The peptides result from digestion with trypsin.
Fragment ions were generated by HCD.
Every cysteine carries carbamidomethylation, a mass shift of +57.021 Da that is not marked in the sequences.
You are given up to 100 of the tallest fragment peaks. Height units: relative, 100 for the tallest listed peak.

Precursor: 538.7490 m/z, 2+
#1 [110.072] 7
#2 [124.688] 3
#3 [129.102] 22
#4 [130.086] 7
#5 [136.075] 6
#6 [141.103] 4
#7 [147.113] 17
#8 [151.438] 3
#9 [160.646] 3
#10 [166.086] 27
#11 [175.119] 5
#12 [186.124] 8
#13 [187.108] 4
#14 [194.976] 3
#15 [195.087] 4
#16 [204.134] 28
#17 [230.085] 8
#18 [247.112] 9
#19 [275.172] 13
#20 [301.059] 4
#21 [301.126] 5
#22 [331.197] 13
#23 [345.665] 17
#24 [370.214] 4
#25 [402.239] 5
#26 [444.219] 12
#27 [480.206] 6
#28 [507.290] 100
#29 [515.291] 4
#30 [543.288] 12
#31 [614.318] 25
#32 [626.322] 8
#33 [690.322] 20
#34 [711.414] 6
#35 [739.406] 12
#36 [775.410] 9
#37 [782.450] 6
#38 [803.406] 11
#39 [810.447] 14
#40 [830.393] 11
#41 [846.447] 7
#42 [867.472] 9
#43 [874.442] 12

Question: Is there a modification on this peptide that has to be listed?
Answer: Yes, this peptide has oxidation on M2.

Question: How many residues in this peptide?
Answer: It contains 10 residues.

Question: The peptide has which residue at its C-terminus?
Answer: K, lysine.

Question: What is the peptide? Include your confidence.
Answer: VM(ox)TDPDAPSK
Confidence: 99%

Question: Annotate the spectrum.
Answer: 129.102 y1-H2O, 130.086 y1-NH3, 147.113 y1, 247.112 b2, 331.197 y3, 402.239 y4, 480.206 y9-H2O(2+), 614.318 y6, 830.393 y8